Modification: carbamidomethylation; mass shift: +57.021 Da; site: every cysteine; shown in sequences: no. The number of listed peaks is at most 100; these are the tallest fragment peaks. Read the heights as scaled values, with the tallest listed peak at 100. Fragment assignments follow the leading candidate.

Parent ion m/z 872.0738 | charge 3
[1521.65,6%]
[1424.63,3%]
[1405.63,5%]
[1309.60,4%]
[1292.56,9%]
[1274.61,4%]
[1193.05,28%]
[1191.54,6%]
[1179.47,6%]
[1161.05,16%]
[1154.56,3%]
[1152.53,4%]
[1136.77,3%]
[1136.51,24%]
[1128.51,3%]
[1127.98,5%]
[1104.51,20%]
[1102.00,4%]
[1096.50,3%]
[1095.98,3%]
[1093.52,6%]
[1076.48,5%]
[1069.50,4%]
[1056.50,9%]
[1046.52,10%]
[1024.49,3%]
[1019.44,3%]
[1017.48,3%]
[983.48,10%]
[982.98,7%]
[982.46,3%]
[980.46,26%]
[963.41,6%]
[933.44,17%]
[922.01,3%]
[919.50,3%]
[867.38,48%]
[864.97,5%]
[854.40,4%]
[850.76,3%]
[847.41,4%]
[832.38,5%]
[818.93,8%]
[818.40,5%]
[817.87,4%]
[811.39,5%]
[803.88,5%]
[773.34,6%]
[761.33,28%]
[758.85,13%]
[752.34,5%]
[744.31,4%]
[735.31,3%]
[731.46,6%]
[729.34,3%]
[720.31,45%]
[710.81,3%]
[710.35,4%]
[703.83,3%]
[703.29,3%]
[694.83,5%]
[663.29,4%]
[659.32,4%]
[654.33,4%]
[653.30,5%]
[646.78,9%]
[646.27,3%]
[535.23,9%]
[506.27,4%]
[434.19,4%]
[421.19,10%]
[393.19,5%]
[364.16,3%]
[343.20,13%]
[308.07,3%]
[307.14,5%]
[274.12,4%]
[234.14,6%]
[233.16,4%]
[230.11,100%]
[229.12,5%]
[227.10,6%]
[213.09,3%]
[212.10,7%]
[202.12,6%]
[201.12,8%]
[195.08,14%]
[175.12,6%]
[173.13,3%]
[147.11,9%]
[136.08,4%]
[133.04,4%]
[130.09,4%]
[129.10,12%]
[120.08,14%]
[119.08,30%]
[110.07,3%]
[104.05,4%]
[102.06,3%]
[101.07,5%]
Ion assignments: {"y1": 147.11, "y2": 307.14, "y3": 364.16, "y4": 421.19, "y5": 535.23, "y6": 663.29, "y7": 720.31, "y8": 867.38, "y8^2+": 434.19, "y9": 980.46, "y13": 1424.63, "y15^2+": 847.41, "y17^2+": 933.44, "y18^2+": 982.98, "y19^2+": 1056.50, "y20^2+": 1136.51, "y21^2+": 1193.05, "b2": 230.11, "b3": 343.20, "b11^2+": 653.30, "b12^2+": 703.83, "b13": 1521.65, "b13^2+": 761.33, "b14^2+": 817.87, "y1-18": 129.10, "y1-17": 130.09, "y6-17": 646.27, "y7-17": 703.29, "y11-17": 1191.54, "y19-64^2+": 1024.49, "y20-64^2+": 1104.51, "y20-17^2+": 1127.98, "y21-64^2+": 1161.05, "b2-18": 212.10, "b2-17": 213.09, "b13-18^2+": 752.34, "a2": 202.12, "int(LD-28)": 201.12, "int(LD)": 229.12, "int(IC)": 274.12, "int(CM[+15.9949])": 308.07, "Q immonium": 101.07, "M immonium": 104.05, "F immonium": 120.08, "C(cam) immonium": 133.04, "y18^2+ isotope": 983.48}
Putative peptide: TQICM[+15.9949]VGDRLDTDILFGQNGGCK 99%
PTMs: oxidation on M5
Elemental formula: C107H176N32O38S3
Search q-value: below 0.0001

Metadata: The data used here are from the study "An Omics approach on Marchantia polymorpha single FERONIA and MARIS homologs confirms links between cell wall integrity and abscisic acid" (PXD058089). organism=Marchantia polymorpha. Experimental condition: run type: fraction series; material: thallus with rhizoids; pooled conditions: Tak-1, Tak-2, Mpfer-1, Mpmri-1; extract: strong cation exchange fractionation; fraction: SCX fraction 8. Cleavage enzyme: trypsin. Instrument: Q Exactive Plus; fragmentation: HCD.